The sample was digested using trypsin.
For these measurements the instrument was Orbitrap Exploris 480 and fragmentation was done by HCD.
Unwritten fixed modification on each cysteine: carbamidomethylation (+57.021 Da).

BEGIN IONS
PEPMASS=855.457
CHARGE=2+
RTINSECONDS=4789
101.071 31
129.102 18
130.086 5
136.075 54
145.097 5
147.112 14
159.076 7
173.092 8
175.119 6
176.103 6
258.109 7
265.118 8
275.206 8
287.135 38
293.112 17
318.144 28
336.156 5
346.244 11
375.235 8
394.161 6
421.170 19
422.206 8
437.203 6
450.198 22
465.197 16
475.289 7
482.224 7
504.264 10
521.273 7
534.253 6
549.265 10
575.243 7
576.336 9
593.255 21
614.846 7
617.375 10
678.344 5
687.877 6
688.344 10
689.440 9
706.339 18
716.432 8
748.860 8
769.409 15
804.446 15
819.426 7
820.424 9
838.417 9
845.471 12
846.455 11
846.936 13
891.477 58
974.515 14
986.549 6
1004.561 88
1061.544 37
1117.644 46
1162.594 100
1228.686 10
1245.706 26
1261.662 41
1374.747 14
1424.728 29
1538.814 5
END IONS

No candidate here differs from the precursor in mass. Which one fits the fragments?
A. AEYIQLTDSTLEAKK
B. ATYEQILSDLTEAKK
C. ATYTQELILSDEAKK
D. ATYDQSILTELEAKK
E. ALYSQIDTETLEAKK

B

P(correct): 90%
Ion assignments:
ion	m/z
immonium Q	101.07
y1-18	129.10
y1-17	130.09
immonium Y	136.08
a2	145.10
y1	147.11
b2	173.09
internal EQ	258.11
internal TY	265.12
y2	275.21
internal YE	293.11
b3-18	318.14
b3	336.16
y3	346.24
internal TYE	394.16
internal YEQ	421.17
a4	437.20
b4	465.20
y4	475.29
internal YEQI	534.25
b5-18	575.24
y5	576.34
b5	593.26
y11-17^2	614.85
a6	678.34
y12^2	687.88
b6	706.34
y13^2	769.41
y7	804.45
b7	819.43
prec-17^2	846.94
y8	891.48
y9-18	986.55
y9	1004.56
y10	1117.64
y11-17	1228.69
y11	1245.71
y12	1374.75